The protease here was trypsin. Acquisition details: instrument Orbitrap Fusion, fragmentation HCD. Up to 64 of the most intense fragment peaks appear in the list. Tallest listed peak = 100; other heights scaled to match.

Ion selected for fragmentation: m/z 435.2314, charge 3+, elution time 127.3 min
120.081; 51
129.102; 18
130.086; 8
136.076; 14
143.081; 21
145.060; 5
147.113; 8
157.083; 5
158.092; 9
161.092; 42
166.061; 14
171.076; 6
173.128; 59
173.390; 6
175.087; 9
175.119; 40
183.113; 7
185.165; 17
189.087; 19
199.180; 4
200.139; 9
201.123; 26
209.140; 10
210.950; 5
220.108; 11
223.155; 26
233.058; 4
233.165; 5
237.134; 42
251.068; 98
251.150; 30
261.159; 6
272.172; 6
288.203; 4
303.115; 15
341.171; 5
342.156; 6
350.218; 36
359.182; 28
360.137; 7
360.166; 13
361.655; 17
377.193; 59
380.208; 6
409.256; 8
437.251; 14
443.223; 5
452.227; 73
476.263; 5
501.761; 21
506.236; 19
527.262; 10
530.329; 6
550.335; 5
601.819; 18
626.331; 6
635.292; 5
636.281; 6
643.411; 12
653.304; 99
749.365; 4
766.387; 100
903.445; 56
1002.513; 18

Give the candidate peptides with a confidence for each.
TSIVHLFEW[Oxidation]R (confidence 90%)

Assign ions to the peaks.
120.081 is immonium F, 158.092 is y1-17, 161.092 is a2, 171.076 is b2-18, 173.128 is int SI-28, 175.119 is y1, 183.113 is int SI-18, 189.087 is b2, 201.123 is int SI, 209.140 is int VH-28, 223.155 is int HL-28, 233.165 is int LF-28, 237.134 is int VH, 251.150 is int HL, 261.159 is int LF, 350.218 is int IVH, 359.182 is y2-18, 360.166 is y2-17, 377.193 is y2, 437.251 is int SIVH, 443.223 is y6-18(2+), 452.227 is y6(2+), 501.761 is y7(2+), 506.236 is y3, 527.262 is int HLFE, 601.819 is y9(2+), 635.292 is y4-18, 636.281 is y4-17, 653.304 is y4, 749.365 is y5-17, 766.387 is y5, 903.445 is y6, 1002.513 is y7

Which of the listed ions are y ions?
y1, y2, y3, y4, y5, y6, y7 and y9.

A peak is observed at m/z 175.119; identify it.
m/z 175.119 is identified as y1, representing the last residue (R), charge 1+.

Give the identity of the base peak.
The m/z 766.387 peak is y5, meaning the last 5 residues (LFEWR), charge 1+.

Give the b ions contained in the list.
b2.